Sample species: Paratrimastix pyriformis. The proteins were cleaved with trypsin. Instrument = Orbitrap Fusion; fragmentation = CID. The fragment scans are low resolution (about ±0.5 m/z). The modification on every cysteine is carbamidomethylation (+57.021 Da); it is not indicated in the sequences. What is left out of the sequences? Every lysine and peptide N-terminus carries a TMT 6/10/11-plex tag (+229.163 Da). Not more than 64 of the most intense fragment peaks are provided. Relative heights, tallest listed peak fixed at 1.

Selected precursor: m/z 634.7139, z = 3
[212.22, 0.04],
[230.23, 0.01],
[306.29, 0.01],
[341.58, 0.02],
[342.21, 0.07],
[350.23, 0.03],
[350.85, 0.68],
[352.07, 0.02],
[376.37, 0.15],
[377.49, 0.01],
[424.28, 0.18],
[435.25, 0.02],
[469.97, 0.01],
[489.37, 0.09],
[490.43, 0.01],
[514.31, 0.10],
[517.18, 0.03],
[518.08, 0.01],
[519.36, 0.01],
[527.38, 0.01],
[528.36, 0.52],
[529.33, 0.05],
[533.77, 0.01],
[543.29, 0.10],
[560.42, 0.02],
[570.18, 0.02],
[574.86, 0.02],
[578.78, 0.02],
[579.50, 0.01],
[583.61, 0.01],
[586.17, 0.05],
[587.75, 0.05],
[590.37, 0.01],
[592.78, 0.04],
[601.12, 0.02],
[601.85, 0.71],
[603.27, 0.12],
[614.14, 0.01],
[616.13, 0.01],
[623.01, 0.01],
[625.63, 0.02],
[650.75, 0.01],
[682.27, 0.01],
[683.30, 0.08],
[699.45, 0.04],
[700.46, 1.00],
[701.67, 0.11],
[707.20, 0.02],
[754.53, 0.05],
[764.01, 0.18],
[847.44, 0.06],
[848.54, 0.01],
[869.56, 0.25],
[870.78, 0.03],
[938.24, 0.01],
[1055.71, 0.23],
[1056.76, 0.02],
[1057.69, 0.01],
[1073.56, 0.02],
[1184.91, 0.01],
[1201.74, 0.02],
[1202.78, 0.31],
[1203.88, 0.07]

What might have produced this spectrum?
  LLNIADWFPNLK | 99%

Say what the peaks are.
700.46  y4
601.85  b8++
350.85  y4++
528.36  b7++
1202.78  b8
869.56  b6
1055.71  b7
424.28  y5++
764.01  b11++
376.37  y1
603.27  y3
489.37  y2
1203.88  b8 M+1
847.44  y5
754.53  b5
592.78  b8-H2O++
517.18  y6++
1056.76  b7 M+1
435.25  b6++
574.86  y7++
490.43  y2 M+1
377.49  y1 M+1
848.54  y5 M+1

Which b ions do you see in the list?
b5, b6, b7, b8 and b11.

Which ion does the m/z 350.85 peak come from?
It is y4++ at m/z 350.85: the last 4 residues (PNLK), charge 2+.

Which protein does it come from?
COP9 signalosome complex subunit 1 (PAPYR_806, A0ABQ8UWF7), residues 64 to 75.